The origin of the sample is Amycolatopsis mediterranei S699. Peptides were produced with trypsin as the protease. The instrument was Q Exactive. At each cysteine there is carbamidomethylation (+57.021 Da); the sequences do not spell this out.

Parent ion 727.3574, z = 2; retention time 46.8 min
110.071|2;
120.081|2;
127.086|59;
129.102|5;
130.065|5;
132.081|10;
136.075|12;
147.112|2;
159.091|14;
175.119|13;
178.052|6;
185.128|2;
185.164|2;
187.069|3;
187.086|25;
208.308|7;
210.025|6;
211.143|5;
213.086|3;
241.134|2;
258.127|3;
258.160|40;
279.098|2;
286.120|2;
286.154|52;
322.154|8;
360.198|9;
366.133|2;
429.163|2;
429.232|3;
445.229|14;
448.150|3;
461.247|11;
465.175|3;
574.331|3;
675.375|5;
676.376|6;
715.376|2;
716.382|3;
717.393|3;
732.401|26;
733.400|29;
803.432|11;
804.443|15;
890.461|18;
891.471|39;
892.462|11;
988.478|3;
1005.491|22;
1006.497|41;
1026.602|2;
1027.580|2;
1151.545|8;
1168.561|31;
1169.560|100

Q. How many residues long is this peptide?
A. The peptide is 13 residues long.

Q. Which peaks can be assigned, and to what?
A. imm. Y 136.075 | imm. W 159.091 | y1 175.119 | a2 258.160 | b2 286.154 | y3 360.198 | y4 461.247 | WYD internal 465.175 | y5 574.331 | y6 675.375 | y7-NH3 715.376 | y7 732.401 | y8 803.432 | y9 890.461 | y10-NH3 988.478 | y10 1005.491 | b11 1151.545 | y11 1168.561

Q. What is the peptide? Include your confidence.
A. VWYDSAGTITGQR
ID confidence: secure, 99%

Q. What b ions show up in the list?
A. b2 and b11.

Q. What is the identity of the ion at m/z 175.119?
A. m/z 175.119 is assigned as y1, that is, the last residue (R), charge 1+.

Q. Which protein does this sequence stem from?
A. Antibiotic biosynthesis monooxygenase (RAM_27675, A0A9R0P0G7), residues 26 to 38.

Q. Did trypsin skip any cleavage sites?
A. None present.